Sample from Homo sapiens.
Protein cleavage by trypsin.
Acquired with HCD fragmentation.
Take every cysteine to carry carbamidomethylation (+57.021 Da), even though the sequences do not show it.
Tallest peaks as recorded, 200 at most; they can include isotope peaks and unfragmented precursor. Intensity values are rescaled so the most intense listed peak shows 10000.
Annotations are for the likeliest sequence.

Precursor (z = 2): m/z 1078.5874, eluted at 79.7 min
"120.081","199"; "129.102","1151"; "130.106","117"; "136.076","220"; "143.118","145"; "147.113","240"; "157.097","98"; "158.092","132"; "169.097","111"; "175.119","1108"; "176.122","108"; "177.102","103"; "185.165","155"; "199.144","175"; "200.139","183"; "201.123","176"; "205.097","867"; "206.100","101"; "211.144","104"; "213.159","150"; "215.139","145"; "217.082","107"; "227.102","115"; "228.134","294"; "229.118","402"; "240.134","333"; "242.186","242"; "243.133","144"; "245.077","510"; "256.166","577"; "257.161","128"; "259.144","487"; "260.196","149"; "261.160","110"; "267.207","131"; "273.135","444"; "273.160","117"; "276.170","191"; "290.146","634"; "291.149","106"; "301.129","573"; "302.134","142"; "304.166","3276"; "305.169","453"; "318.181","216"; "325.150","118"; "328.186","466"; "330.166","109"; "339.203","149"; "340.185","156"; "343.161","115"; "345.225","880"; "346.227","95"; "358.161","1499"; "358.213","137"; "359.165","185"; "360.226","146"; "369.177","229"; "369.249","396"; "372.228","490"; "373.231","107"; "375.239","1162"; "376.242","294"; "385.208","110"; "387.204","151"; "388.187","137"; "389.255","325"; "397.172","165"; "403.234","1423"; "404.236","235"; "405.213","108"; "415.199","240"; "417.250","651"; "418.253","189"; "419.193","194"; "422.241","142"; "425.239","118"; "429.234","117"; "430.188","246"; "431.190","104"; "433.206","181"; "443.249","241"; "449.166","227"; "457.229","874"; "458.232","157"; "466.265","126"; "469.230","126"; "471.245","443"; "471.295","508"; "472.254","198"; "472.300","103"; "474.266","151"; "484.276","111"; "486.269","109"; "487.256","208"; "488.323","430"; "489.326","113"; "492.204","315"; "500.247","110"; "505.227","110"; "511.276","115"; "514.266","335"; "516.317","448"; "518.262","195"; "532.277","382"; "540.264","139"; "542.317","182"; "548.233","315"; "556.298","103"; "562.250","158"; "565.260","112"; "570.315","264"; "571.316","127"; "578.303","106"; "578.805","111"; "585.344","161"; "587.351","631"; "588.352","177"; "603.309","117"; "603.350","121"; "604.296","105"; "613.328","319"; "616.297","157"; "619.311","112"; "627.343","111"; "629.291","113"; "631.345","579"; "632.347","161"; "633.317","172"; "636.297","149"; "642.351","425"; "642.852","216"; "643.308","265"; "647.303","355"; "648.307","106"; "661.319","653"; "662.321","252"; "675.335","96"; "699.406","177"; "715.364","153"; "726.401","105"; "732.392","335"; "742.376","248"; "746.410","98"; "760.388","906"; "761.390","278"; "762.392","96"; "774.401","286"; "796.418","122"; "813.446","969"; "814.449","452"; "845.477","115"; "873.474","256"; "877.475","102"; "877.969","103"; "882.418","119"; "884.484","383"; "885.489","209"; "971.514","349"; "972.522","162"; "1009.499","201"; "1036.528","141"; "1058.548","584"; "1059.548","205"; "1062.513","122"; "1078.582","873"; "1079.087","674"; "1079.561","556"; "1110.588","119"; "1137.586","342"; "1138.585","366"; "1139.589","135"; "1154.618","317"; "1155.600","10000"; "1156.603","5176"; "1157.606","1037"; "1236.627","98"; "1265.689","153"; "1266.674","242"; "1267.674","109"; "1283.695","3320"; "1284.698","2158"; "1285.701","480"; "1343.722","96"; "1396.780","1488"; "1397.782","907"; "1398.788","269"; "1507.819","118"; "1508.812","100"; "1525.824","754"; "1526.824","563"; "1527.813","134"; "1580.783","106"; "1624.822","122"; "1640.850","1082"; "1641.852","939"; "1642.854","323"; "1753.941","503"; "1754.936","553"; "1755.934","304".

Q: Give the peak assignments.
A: y1 +R 175.119 | y3 +AV 345.225 | y4 +Q(deam) 474.266 | y5 +L 587.351 | y7 +PE 813.446 | y8 +A 884.484 | y9 +S 971.514 | y10 +S 1058.548 | y11 +P 1155.600 | y11++ 578.303 | y12 +K 1283.695 | y12++ 642.351 | y13 +I 1396.780 | y14 +E 1525.824 | y15 +D 1640.850 | y16 +L 1753.941 | y16++ 877.475 | b2 +FG 205.097 | b3 +V 304.166 | b4 +V 403.234 | b5 +L 516.317 | b6 +D 631.345 | b7 +E 760.388 | b8 +I 873.474 | b13 1343.722 | y1-NH3 158.092 | y2-NH3 257.161 | y7-NH3 796.418 | y11-H2O 1137.586 | y12-H2O 1265.689 | y12-NH3 1266.674 | y14-H2O 1507.819 | b7-H2O 742.376 | a2 177.102 | a3 276.170 | a4 375.239 | a5 488.323 | a6 603.350 | a7 732.392 | a8 845.477 | p++ 1078.582 | internal GV-CO 129.102 | internal GV 157.097 | internal AP 169.097 | internal VL-CO 185.165 | internal VV 199.144 | internal LD-CO 201.123 | internal VL 213.159 | internal EI-CO 215.139 | internal DE-CO 217.082 | internal PE 227.102 | internal LD 229.118 | internal IK 242.186 | internal EI 243.133 | internal DE 245.077 | internal GVV 256.166 | internal VLD 328.186 | internal PEL 340.185 | internal PSSA 343.161 | internal LDE 358.161 | internal GVVL 369.249 | internal VLDE 457.229 | internal PELQ(deam) 469.230 | internal LDEI 471.245 | internal PELQ(deam)A 540.264 | Imm-F 120.081 | internal GV-CO M+1 130.106 | y1 M+1 176.122 | b2 M+1 206.100 | b3 M+1 305.169 | y3 M+1 346.227 | internal LDE M+1 359.165 | a4 M+1 376.242 | b4 M+1 404.236 | internal VLDE M+1 458.232 | a5 M+1 489.326 | y11++ M+1 578.805 | y5 M+1 588.352 | b6 M+1 632.347 | y12++ M+1 642.852 | b7 M+1 761.390 | b7 M+2 762.392 | y7 M+1 814.449 | y16++ M+1 877.969 | y8 M+1 885.489 | y9 M+1 972.522 | y10 M+1 1059.548 | p++ M+1 1079.087 | y11-H2O M+1 1138.585 | y11-H2O M+2 1139.589 | y11 M+1 1156.603 | y11 M+2 1157.606 | y12-NH3 M+1 1267.674 | y12 M+1 1284.698 | y12 M+2 1285.701 | y13 M+1 1397.782 | y13 M+2 1398.788 | y14-H2O M+1 1508.812 | y14 M+1 1526.824 | y15 M+1 1641.852 | y15 M+2 1642.854 | y16 M+1 1754.936 | y16 M+2 1755.934

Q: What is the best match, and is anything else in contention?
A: FGVVLDEIKPSSAPELQ(deam)AVR
Assignment confidence: almost certain, 99%
Alternative assignments: none

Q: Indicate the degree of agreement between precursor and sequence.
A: theoretical_mz=1078.5835; error=+3.6 ppm.

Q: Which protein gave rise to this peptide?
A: Coatomer subunit epsilon (COPE, O14579), residues 66 to 85.

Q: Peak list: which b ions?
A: b2, b3, b4, b5, b6, b7, b8 and b13.